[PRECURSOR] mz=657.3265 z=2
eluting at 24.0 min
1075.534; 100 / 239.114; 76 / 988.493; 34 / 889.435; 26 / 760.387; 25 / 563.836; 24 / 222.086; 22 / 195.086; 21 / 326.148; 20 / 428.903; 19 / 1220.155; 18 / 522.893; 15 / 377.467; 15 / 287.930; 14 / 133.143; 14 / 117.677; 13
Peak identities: y6 = 760.387, y7 +E = 889.435, y8 +V = 988.493, y9 +S = 1075.534, b2 +TH = 239.114, b3 +S = 326.148
Possible sequences: {"THSVELNEQTR": "90%"}
Mods: none; Precursor mass error: +1.0 ppm; Share of listed intensity explained: 62%; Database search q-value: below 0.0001; Source protein: Glucosamine-6-phosphate deaminase (nagB, A0ABM5M1L5); Location: 152-162; Species: Bacillus atrophaeus; Measured neutral mass: 1312.638 Da; Residues the ladder does not order: T1-H2, L6-R11

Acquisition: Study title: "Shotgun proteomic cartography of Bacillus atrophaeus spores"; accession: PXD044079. This sample is of Bacillus atrophaeus ATCC 9372 origin. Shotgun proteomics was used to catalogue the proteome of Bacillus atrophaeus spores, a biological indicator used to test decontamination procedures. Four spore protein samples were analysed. Conditions of this sample: strain: ATCC 9372; material: spores; extract: SDS-PAGE single band, trypsin digest. Protease used: trypsin. The peptides were measured on Q Exactive HF.